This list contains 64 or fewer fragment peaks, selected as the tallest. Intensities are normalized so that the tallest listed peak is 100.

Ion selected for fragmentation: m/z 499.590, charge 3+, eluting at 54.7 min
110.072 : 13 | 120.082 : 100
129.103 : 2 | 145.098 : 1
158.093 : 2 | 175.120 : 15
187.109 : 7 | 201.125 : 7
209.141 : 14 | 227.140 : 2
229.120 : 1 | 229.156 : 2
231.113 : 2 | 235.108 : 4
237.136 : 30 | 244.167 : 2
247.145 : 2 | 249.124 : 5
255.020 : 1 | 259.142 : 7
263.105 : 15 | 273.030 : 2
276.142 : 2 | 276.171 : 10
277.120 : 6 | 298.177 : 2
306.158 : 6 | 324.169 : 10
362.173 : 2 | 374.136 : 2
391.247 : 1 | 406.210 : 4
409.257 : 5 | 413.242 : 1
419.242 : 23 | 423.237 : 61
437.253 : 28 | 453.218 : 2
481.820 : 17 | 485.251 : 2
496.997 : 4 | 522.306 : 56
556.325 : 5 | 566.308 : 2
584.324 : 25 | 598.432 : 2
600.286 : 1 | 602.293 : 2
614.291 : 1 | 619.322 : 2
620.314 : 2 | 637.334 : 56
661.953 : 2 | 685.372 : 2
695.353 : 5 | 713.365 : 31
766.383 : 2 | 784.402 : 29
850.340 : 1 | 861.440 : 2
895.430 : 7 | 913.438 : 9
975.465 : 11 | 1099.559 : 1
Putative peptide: HVSIFEFDVFTR
Certainty: 99%
Modifications: none
Calculated mass: 1495.7460 Da
Bonds covered: 10 of 11
From protein: E3 ubiquitin-protein ligase CBL-C (CBLC, Q9ULV8)
Observed mass: 1495.748 Da
Order not shown by the fragments: H1-V2
Peaks accounted for:
175.120 → y1
276.171 → y2
423.237 → y3
522.306 → y4
637.334 → y5
784.402 → y6
913.438 → y7
237.136 → b2
324.169 → b3
437.253 → b4
584.324 → b5
713.365 → b6
975.465 → b8
158.093 → y1-NH3
259.142 → y2-NH3
406.210 → y3-NH3
619.322 → y5-H2O
895.430 → y7-H2O
306.158 → b3-H2O
419.242 → b4-H2O
566.308 → b5-H2O
695.353 → b6-H2O
602.293 → b10-H2O^2
209.141 → a2
409.257 → a4
556.325 → a5
685.372 → a6
187.109 → int VS
201.125 → int SI
231.113 → int FT-H2O
235.108 → int FD-CO
247.145 → int VF
249.124 → int FT
263.105 → int FD
277.120 → int FE
362.173 → int FDV
110.072 → imm(H)
120.082 → imm(F)

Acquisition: The sample was taken from Homo sapiens. Precursors were fragmented using HCD.